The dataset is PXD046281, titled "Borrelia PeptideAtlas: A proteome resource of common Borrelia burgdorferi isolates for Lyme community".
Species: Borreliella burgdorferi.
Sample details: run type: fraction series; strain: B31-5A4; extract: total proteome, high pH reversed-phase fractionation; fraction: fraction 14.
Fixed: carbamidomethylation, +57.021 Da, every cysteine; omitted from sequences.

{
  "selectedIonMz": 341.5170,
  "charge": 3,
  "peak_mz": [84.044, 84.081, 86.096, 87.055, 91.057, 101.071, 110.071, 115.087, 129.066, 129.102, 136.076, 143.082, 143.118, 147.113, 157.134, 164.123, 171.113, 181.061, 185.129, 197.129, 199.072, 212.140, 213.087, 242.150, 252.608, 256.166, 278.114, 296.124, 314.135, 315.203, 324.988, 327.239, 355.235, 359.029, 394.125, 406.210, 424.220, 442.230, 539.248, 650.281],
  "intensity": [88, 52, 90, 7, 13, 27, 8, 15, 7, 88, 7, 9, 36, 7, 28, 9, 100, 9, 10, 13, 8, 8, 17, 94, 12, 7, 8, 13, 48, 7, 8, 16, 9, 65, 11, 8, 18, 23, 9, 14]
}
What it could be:
* GIALM(ox)M(ox)LNK [98%]
Chemical formula: C43H79N11O13S2; Mass error: -0.8 ppm; Matched intensity: 49%; Measured neutral mass: 1021.529 Da; Residues whose order the peaks leave open: G1-I2, M5-N8
Identified fragments: y1 (147.113), b2 (171.113), b3 (242.150), b4 (355.235), y1-H2O (129.102), a2 (143.118), a4 (327.239), K-NH3 immonium (84.081), L/I immonium (86.096), N immonium (87.055)